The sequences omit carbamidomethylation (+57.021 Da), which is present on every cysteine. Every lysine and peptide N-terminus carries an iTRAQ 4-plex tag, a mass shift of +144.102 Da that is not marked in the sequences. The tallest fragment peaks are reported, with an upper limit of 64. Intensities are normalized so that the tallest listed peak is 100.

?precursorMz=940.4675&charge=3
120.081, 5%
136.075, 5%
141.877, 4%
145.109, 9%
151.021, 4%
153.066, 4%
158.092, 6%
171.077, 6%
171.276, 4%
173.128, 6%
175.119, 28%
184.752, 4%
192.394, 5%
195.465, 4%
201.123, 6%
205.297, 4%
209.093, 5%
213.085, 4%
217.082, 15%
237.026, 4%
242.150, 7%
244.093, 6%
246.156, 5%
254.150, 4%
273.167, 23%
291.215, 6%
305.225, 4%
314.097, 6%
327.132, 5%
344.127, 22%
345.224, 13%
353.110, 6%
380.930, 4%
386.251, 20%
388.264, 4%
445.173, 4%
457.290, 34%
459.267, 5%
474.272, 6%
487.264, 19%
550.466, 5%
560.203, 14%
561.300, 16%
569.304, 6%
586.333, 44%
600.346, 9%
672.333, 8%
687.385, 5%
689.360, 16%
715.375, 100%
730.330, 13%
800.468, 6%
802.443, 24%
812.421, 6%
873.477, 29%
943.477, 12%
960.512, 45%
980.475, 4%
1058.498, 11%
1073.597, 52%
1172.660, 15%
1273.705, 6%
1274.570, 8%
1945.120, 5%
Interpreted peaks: 175.12 (y1 +R), 246.16 (y2 +A), 345.22 (y3 +V), 474.27 (y4 +E), 561.30 (y5 +S), 689.36 (y6 +Q), 802.44 (y7 +I), 873.48 (y8 +A), 960.51 (y9 +S), 1073.60 (y10 +L), 1172.66 (y11 +V), 1273.71 (y12 +T), 273.17 (b1 +Q), 386.25 (b2 +L), 457.29 (b3 +A), 586.33 (b4 +E), 715.38 (b5 +E), 812.42 (b6 +P), 943.48 (b7 +M), 1058.50 (b8 +D), 1274.57 (b10 +TD), 158.09 (y1-17), 672.33 (y6-17), 569.30 (b4-17), 687.39 (a5), 173.13 (int(TV-28)), 201.12 (int(TV)), 217.08 (int(DT)), 242.15 (int(IQ)), 244.09 (int(DQ)), 344.13 (int(PMD)), 445.17 (int(PMDT)), 560.20 (int(PMDTD)), 145.11 (whole tag)
Leading candidate: QLAEEPMDTDQGSTVLSAIQSEVAR
Posterior probability: 0.99
Formula: C114[13C]3H195N32[15N]O45S; Backbone bonds with an ion: 21 of 24; Protein's organism: Mus musculus; Observed mass: 2818.381 Da

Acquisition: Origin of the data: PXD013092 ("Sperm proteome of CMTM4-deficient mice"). The sample comes from Mus musculus. The proteins had been digested by trypsin. Tandem mass spectra were obtained on Q Exactive.